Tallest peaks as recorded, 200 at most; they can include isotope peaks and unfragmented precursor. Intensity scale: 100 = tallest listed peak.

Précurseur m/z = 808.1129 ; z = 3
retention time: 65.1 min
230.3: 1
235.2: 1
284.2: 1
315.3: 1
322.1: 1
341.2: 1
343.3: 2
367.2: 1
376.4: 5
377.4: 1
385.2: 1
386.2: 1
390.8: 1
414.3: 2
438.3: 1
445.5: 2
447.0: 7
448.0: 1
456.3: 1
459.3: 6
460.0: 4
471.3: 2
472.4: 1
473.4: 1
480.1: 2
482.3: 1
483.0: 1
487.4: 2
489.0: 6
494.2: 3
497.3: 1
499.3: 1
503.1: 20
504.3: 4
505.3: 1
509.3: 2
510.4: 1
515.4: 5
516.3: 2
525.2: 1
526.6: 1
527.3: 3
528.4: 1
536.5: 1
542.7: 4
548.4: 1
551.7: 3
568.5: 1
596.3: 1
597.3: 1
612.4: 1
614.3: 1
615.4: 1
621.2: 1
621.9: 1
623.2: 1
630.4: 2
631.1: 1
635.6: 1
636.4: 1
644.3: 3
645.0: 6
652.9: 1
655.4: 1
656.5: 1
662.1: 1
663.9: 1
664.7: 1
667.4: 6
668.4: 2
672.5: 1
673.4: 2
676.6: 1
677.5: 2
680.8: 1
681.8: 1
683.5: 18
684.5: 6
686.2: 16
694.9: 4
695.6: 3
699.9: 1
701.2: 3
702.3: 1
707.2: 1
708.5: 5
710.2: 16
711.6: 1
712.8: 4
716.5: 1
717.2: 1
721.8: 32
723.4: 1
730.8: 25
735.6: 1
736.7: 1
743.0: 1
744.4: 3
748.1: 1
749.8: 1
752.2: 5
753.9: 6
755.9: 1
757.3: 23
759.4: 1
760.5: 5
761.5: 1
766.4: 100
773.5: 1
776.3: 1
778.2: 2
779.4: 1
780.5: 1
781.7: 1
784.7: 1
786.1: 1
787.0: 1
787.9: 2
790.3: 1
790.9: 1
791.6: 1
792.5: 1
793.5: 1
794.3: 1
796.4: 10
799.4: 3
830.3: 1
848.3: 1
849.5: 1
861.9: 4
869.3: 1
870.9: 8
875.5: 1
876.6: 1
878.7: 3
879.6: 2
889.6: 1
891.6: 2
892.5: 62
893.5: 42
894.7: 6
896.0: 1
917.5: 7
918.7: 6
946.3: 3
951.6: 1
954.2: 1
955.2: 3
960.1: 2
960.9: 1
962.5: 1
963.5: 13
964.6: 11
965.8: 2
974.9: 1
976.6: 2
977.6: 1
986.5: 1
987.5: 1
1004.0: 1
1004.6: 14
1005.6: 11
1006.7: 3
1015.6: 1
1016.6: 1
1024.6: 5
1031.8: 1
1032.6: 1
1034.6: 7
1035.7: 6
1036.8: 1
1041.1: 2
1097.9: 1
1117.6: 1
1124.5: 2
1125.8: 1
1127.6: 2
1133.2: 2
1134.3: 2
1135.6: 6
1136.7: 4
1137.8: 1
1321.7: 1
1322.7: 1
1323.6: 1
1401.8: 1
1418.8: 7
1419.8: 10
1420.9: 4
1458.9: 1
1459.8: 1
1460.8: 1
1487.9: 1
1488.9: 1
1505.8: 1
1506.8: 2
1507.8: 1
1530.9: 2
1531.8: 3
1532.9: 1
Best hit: [+229.1629]-IATPAPHSPWTAAPQYQK[+229.1629]
Chance of being right: 0.99
Monoisotopic mass: 2421.3211 Da | Precursor error: -1.7 ppm | Bond coverage: 13 of 17 | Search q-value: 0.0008 | Source protein: N-acetylglucosamine-6-sulfatase (GNS, P15586) | Neutral mass: 2421.317 Da | Peptide ends: one end was not made by the enzyme
Interpreted peaks: 343.3 is b1, 376.4 is y1, 377.4 is y1 M+1, 414.3 is b2, 447.0 is y5++, 459.3 is b7++, 503.1 is b8++, 504.3 is y2, 505.3 is y2 M+1, 515.4 is b3, 516.3 is b3 M+1, 667.4 is y3, 668.4 is y3 M+1, 683.5 is b5, 684.5 is b5 M+1, 686.2 is b11-H2O++, 694.9 is b11++, 710.2 is y10++, 721.8 is b12-H2O++, 730.8 is b12++, 744.4 is y11-H2O++, 757.3 is b13-H2O++ or b13-NH3++, 766.4 is b13++, 878.7 is b15++, 892.5 is y5, 893.5 is y5 M+1, 917.5 is b7, 963.5 is y6, 1004.6 is b8, 1005.6 is b8 M+1, 1034.6 is y7, 1035.7 is y7 M+1, 1135.6 is y8, 1136.7 is y8 M+1, 1418.8 is y10

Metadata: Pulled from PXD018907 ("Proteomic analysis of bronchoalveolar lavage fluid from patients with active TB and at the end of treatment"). Species: Homo sapiens. The proteins underwent trypsin digestion. Note that the data were acquired on Orbitrap Fusion Lumos with CID fragmentation. Expect fragment mass errors of up to 0.5 m/z.